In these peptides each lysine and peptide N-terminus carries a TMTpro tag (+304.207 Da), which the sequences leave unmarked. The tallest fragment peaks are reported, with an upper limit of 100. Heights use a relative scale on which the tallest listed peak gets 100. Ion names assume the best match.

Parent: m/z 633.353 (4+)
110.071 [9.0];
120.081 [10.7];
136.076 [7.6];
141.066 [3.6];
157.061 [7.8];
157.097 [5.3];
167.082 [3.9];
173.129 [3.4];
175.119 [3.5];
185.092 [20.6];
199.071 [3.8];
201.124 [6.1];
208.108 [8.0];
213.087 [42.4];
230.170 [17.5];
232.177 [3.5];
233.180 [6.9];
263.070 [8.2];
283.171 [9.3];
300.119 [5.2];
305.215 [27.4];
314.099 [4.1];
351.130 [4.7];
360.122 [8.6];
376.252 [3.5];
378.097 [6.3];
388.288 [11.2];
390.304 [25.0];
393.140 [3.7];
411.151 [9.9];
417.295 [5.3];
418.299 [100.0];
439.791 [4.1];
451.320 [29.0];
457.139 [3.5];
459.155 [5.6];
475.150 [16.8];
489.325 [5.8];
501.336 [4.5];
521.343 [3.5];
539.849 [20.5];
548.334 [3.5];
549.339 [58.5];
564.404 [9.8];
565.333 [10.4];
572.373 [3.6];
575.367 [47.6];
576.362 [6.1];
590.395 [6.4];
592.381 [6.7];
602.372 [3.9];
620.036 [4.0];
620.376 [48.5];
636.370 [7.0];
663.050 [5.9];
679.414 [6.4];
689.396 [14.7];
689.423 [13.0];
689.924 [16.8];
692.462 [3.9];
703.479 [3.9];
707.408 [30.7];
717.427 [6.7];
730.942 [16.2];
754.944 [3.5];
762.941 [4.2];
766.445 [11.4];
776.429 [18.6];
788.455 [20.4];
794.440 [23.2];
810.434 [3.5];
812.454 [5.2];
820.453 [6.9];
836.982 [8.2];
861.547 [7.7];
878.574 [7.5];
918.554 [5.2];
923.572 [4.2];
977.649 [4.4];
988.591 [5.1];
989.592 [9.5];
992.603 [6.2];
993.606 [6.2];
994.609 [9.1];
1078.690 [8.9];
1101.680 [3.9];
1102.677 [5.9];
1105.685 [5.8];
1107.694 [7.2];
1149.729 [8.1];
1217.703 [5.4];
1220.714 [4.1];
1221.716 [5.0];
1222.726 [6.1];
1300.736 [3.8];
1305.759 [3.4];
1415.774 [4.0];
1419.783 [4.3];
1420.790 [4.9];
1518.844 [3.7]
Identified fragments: 451.320 -> y1 | 878.574 -> y5 | 439.791 -> y5^2 | 977.649 -> y6 | 489.325 -> y6^2 | 1078.690 -> y7 | 539.849 -> y7^2 | 1149.729 -> y8 | 575.367 -> y8^2 | 689.423 -> y10^2 | 762.941 -> y11^2 | 820.453 -> y12^2 | 418.299 -> b1 | 549.339 -> b2 | 620.376 -> b3 | 707.408 -> b4 | 794.440 -> b5 | 590.395 -> y2-NH3 | 703.479 -> y3-NH3 | 861.547 -> y5-NH3 | 730.942 -> y11-CH4SO^2 | 788.455 -> y12-CH4SO^2 | 602.372 -> b3-H2O | 689.396 -> b4-H2O | 776.429 -> b5-H2O | 390.304 -> a1 | 521.343 -> a2 | 592.381 -> a3 | 679.414 -> a4 | 766.445 -> a5 | 157.097 -> internal-SP-CO | 167.082 -> internal-SP-H2O | 173.129 -> internal-TV-CO | 185.092 -> internal-SP | 201.124 -> internal-TV | 213.087 -> internal-PD | 263.070 -> internal-DM(ox) | 300.119 -> internal-SPD | 360.122 -> internal-PDM(ox) | 378.097 -> internal-DM(ox)D | 475.150 -> internal-PDM(ox)D | 305.215 -> whole tag | 689.924 -> y10^2 13C
Assignment: IMASSPDM(ox)DLATVSALRK
Confidence: 99%
Modified residues: oxidation on M8
Monoisotopic mass: 2529.3792 Da
Protein match: Pyrroline-5-carboxylate reductase 1, mitochondrial (PYCR1, P32322)
Residues: 30-47
Species: Homo sapiens
Measured neutral mass: 2529.383 Da
Residues whose order the peaks leave open: D9-L10, S14-R17

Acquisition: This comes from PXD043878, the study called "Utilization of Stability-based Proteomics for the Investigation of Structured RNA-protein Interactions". Sample origin: Homo sapiens. Conditions of this sample: strain: LNCaP; material: nuclear lysate. Enzyme: trypsin. MS instrument: Orbitrap Exploris 480 | fragmentation: HCD.